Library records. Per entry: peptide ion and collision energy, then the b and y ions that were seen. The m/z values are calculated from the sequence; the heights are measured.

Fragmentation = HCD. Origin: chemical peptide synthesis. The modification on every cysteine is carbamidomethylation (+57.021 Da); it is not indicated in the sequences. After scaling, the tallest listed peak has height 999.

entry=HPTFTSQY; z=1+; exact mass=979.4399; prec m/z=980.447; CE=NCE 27
|mz|Intensity|ion|
|:-:|:-:|:-:|
|235.1190|999|b2|
|310.1397|149|y2|
|336.1666|83|b3|
|397.1718|87|y3|
|483.2350|82|b4|
|498.2195|89|y4|
|584.2827|91|b5|
|645.2878|77|y5|
|671.3148|60|b6|
|746.3356|140|y6|
|799.3734|148|b7|
|843.3883|469|y7|

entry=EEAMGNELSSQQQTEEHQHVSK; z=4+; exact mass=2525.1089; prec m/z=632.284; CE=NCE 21
|mz|Intensity|ion|
|:-:|:-:|:-:|
|259.0925|16|b2|
|330.1296|7|b3|
|450.8847|8|y11+++|
|493.5709|7|y12+++|
|522.5816|29|y13+++|
|547.7649|10|y9++|
|551.5923|63|y14+++|
|589.2870|33|y15+++|
|611.7942|24|y10++|
|632.3011|999|y16+++|
|670.3155|11|y17+++|
|675.8235|54|y11++|
|689.3226|144|y18+++|
|733.0028|40|y19+++|
|739.8528|26|y12++|
|756.6818|52|y20+++|
|761.2770|110|b7|
|783.3688|120|y13++|
|826.8848|418|y14++|
|874.3611|11|b8|
|883.4268|59|y15++|
|947.9481|13|y16++|

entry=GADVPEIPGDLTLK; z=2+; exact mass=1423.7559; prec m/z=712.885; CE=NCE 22
|mz|Intensity|ion|
|:-:|:-:|:-:|
|129.0659|10|b2|
|147.1128|5|y1|
|244.0928|254|b3|
|260.1969|4|y2|
|343.1612|321|b4|
|361.2445|4|y3|
|440.2140|15|b5|
|474.3286|10|y4|
|541.8082|708|y10++|
|569.2566|10|b6|
|591.3425|51|y11++|
|682.3406|98|b7|
|743.4298|259|y7|
|779.3934|4|b8|
|856.5139|39|y8|
|985.5565|33|y9|
|1082.6093|999|y10|
|1181.6776|5|y11|
|1278.6576|3|b13|
|1296.7046|3|y12|

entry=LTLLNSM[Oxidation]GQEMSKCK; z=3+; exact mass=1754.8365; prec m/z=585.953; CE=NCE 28
|mz|Intensity|ion|
|:-:|:-:|:-:|
|147.1128|82|y1|
|215.1390|380|b2|
|307.1435|77|y2|
|328.2231|84|b3|
|522.2704|37|y4|
|557.7381|88|y9++|
|601.2542|252|y10++|
|658.2756|705|y11++|
|714.8176|711|y12++|
|771.3597|999|y13++|
|821.8835|437|y14++|
|1114.4690|48|y9|
|1201.5010|34|y10|
|1315.5439|26|y11|

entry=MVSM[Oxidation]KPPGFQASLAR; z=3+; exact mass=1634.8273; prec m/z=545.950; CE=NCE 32
|mz|Intensity|ion|
|:-:|:-:|:-:|
|175.1190|70|y1|
|223.6397|9|y4++|
|231.1162|240|b2|
|246.1561|37|y2|
|318.1482|28|b3|
|345.6693|5|b6++|
|359.2401|32|y3|
|422.7064|6|b8++|
|446.2722|152|y4|
|465.1836|5|b4|
|473.7589|101|y9++|
|517.3093|265|y5|
|522.2853|999|y10++|
|560.2699|5|b10++|
|586.3328|249|y11++|
|593.2786|8|b5|
|645.3679|136|y6|
|659.8505|37|y12++|
|690.3314|6|b6|
|695.8465|6|b13++|
|703.3665|409|y13++|
|752.9007|78|y14++|
|787.3841|5|b7|
|792.4363|25|y7|
|844.4056|11|b8|
|849.4577|64|y8|
|946.5105|224|y9|
|991.4740|14|b9|
|1043.5632|870|y10|
|1171.6582|42|y11|

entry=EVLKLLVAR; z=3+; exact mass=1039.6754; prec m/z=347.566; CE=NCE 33
|mz|Intensity|ion|
|:-:|:-:|:-:|
|173.1159|17|y3++|
|175.1190|568|y1|
|246.1561|669|y2|
|345.2245|999|y3|
|350.2474|56|y6++|
|406.7895|7|y7++|
|433.7891|4|b8++|
|458.3085|457|y4|
|470.2973|4|b4|
|571.3926|527|y5|
|583.3813|11|b5|
|699.4875|80|y6|
|812.5717|5|y7|

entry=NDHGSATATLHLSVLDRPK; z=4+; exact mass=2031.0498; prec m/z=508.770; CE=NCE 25
|mz|Intensity|ion|
|:-:|:-:|:-:|
|147.1128|103|y1|
|200.6370|36|y3++|
|230.0771|62|b2|
|272.1642|42|y7+++|
|291.6170|34|b6++|
|314.6925|143|y5++|
|342.1408|71|b7++|
|355.5452|113|y9+++|
|364.2267|39|y6++|
|367.1360|61|b3|
|393.2399|76|y10+++|
|400.2667|82|y3|
|407.7427|61|y7++|
|426.9225|69|y11+++|
|428.1832|35|b9++|
|435.8776|37|b13+++|
|450.6015|152|y12+++|
|464.2847|121|y8++|
|468.9004|31|b14+++|
|484.2841|154|y13+++|
|511.1895|69|b5|
|515.2936|401|y4|
|532.8142|450|y9++|
|553.2547|37|b11++|
|555.9810|52|y16+++|
|582.2267|345|b6|
|589.3562|314|y10++|
|601.6672|154|y17+++|
|609.7968|68|b12++|
|628.3777|229|y5|
|629.3220|119|b18+++|
|639.8801|845|y11++|
|640.0095|89|y18+++|
|653.3127|246|b13++|
|675.3986|999|y12++|
|683.2744|101|b7|
|702.8469|134|b14++|
|725.9225|324|y13++|
|754.3115|67|b8|
|814.4781|135|y7|
|816.9025|36|b16++|
|855.3591|46|b9|
|927.5622|59|y8|
|968.4432|52|b10|

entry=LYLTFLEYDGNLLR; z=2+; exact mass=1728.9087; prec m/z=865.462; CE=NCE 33
|mz|Intensity|ion|
|:-:|:-:|:-:|
|175.1190|937|y1|
|277.1547|999|b2|
|288.2030|205|y2|
|491.2864|113|b4|
|572.3515|797|y5|
|687.3784|185|y6|
|850.4418|601|y7|
|979.4843|893|y8|
|1092.5684|684|y9|
|1239.6368|579|y10|
|1340.6844|505|y11|
|1453.7686|212|y12|

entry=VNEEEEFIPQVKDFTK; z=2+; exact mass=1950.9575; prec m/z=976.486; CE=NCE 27
|mz|Intensity|ion|
|:-:|:-:|:-:|
|147.1128|27|y1|
|214.1186|63|b2|
|248.1605|40|y2|
|343.1612|66|b3|
|395.2289|52|y3|
|472.2038|52|b4|
|481.7689|8|y8++|
|510.2558|60|y4|
|538.3110|2|y9++|
|601.2464|42|b5|
|611.8452|2|y10++|
|638.3508|91|y5|
|676.3665|5|y11++|
|730.2890|73|b6|
|737.4192|47|y6|
|740.8878|18|y12++|
|805.4091|31|y13++|
|852.9094|2|b14++|
|865.4778|16|y7|
|869.9304|51|y14++|
|877.3574|139|b7|
|903.4332|3|b15++|
|926.9518|46|y15++|
|962.5306|999|y8|
|990.4415|94|b8|
|1075.6146|158|y9|
|1087.4943|3|b9|
|1215.5529|4|b10|
|1222.6830|107|y10|
|1314.6212|5|b11|
|1351.7256|75|y11|
|1480.7682|58|y12|
|1557.7432|16|b13|
|1609.8108|26|y13|
|1704.8115|14|b14|
|1738.8534|14|y14|
|1805.8593|7|b15|

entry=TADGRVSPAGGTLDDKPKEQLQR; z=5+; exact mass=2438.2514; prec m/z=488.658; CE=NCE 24
|mz|Intensity|ion|
|:-:|:-:|:-:|
|173.0921|782|b2|
|175.1190|97|y1|
|288.1190|107|b3|
|344.1747|79|b7++|
|381.2156|132|y9+++|
|428.2196|119|b9++|
|449.7589|216|y7++|
|457.2527|249|y11+++|
|485.2411|414|b11++|
|490.9352|179|y12+++|
|509.9424|225|y13+++|
|513.8063|64|y8++|
|528.9495|759|y14+++|
|552.6285|183|y15+++|
|571.3198|254|y9++|
|584.9795|905|y16+++|
|589.6392|79|b18+++|
|600.3100|80|b6|
|628.8333|999|y10++|
|685.3754|698|y11++|
|687.3420|223|b7|
|735.8992|148|y12++|
|764.4099|184|y13++|
|792.9207|659|y14++|
|828.4392|245|y15++|
|969.4749|68|b11|

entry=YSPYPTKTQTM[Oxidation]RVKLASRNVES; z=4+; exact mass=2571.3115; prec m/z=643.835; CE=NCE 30
|mz|Intensity|ion|
|:-:|:-:|:-:|
|106.0499|33|y1|
|251.1026|161|b2|
|348.1554|11|b3|
|579.3088|9|y15+++|
|604.3049|8|y5|
|622.0071|20|y16+++|
|655.6897|21|y17+++|
|688.0406|999|y18+++|
|691.3369|15|y6|
|742.3951|177|y19+++|
|753.9065|16|y13++|
|762.3741|28|y7|
|774.7460|475|y20+++|
|803.7567|101|y21+++|
|817.9358|21|y14++|
|849.4376|9|b14++|
|868.4596|45|y15++|
|875.4581|23|y8|
|932.5071|30|y16++|
|983.0309|15|y17++|
|1031.5574|135|y18++|

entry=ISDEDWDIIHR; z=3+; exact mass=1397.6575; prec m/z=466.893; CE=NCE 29
|mz|Intensity|ion|
|:-:|:-:|:-:|
|175.1190|382|y1|
|201.1234|188|b2|
|213.1346|15|y3++|
|269.6766|37|y4++|
|312.1779|680|y2|
|316.1503|12|b3|
|327.1901|33|y5++|
|420.2298|195|y6++|
|425.2619|791|y3|
|445.1929|13|b4|
|477.7432|173|y7++|
|538.3460|578|y4|
|542.2645|282|y8++|
|560.2198|59|b5|
|599.7780|315|y9++|
|643.2940|846|y10++|
|653.3729|999|y5|
|746.2991|32|b6|
|839.4523|545|y6|
|861.3261|160|b7|
|954.4792|513|y7|
|1083.5217|153|y8|